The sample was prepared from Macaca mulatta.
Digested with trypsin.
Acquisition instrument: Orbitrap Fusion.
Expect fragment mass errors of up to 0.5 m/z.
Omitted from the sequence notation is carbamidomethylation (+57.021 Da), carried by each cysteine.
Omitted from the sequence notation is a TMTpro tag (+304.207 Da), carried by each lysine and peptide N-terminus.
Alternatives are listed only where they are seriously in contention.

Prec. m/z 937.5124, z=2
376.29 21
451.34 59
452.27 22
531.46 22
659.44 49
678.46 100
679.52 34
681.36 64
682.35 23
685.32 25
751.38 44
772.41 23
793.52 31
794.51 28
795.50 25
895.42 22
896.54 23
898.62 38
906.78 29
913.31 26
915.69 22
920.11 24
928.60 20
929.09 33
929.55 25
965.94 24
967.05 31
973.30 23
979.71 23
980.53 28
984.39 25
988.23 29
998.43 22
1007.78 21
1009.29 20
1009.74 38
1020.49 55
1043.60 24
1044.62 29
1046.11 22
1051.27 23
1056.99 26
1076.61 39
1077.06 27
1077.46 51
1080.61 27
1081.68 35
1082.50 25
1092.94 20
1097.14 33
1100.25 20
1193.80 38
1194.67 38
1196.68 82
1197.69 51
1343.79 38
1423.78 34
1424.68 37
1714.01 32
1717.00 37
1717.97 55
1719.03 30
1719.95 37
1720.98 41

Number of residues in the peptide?
Peptide length = 11 residues.

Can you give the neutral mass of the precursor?
1873.010 Da, obtained as 2 × (m/z − 1.00728).

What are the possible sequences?
SSSDLTWDNLK [high]

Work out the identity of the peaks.
678.46,y3
793.52,y4
979.71,y5
1080.61,y6
1193.80,y7
681.36,b4
794.51,b5
895.42,b6
1081.68,b7
1196.68,b8
1423.78,b10
451.34,y1 or a2
928.60,precursor-H2O²⁺
679.52,y3 isotope
682.35,b4 isotope
1082.50,b7 isotope
1197.69,b8 isotope
1424.68,b10 isotope

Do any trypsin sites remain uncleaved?
None present.

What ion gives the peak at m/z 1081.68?
mz=1081.68; ion=b7; description=the first 7 residues (SSSDLTW), charge 1+